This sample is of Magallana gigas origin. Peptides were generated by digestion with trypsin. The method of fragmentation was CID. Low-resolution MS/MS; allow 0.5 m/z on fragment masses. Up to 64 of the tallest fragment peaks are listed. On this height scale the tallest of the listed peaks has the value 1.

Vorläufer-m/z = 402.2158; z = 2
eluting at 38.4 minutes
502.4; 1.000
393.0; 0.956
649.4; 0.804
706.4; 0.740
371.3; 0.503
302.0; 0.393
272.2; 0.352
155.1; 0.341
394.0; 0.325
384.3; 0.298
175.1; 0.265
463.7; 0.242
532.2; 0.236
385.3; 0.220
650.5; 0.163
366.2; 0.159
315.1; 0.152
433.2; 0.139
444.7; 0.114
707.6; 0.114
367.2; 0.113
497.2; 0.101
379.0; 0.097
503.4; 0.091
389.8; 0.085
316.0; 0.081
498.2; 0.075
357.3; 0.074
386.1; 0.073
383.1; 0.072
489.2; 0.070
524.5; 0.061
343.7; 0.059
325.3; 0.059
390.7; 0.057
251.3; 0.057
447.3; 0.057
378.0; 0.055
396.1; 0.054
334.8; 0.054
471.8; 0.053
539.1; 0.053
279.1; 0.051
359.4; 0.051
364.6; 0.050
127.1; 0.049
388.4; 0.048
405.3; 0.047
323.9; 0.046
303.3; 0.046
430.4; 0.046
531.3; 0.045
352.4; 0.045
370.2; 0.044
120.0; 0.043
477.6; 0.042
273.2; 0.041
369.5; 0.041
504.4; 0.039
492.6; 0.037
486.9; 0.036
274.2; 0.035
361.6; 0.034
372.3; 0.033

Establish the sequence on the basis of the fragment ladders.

The precursor sits at m/z 402.2158 with charge 2+, so the neutral mass is 802.417 Da.

y ladder from the C-terminus, baseline water + proton = 19.018:
y1 175.1: +156.1 = R
y2 272.2: +97.1 = P
y3 371.3: +99.1 = V
y4 502.4: +131.1 = M
y5 649.4: +147.0 = F
y6 706.4: +57.0 = G
From the end of the y ladder to the whole peptide (MH+): 97.0 = P

b-ion ladder, read starting at the N-terminus, from a single proton (1.007):
b2 155.1: +154.1 = a gap that fits G + P (order open)
b3 302.0: +146.9 = F
b4 433.2: +131.2 = M
b5 532.2: +99.0 = V
Spacing between the final b ion and MH+ minus water: 253.2 = a gap that fits P + R (order open)

The matching peptide is PGFMVPR; 802.416 Da is its calculated mass.

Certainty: firm, 99%
Annotated peaks: 120.0 (imm F); 127.1 (a2); 155.1 (b2); 175.1 (y1); 272.2 (y2); 302.0 (b3); 371.3 (y3); 372.3 (y3 M+1); 393.0 (parent-H2O++); 433.2 (b4); 502.4 (y4); 503.4 (y4 M+1); 532.2 (b5); 649.4 (y5); 650.5 (y5 M+1); 706.4 (y6); 707.6 (y6 M+1)